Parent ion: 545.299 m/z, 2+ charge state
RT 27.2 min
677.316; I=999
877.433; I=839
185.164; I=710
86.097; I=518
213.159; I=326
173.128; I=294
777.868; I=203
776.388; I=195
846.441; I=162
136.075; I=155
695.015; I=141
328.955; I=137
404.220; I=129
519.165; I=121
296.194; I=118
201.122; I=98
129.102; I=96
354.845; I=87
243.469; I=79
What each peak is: 404.22 -> y4 | 677.32 -> y7 +SAD | 776.39 -> y8 +V | 877.43 -> y9 +T | 213.16 -> b2 +LV | 296.19 -> b3-H2O | 185.16 -> a2 | 173.13 -> internal VT-CO | 201.12 -> internal VT | 86.10 -> L/I immonium
Best hit: LVTVSADATGR - highly likely
PTMs: none | Theoretical neutral mass: 1088.5826 Da | Explained intensity: 78% | Cleavages seen: 4 of 10 | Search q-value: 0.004 | Measured neutral mass: 1088.583 Da | Residues whose order the peaks leave open: L1-V2, S5-D7, A8-R11

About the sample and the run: organism=Paramecium tetraurelia. Enzyme used for proteolysis: trypsin. For these measurements the instrument was timsTOF Pro 2.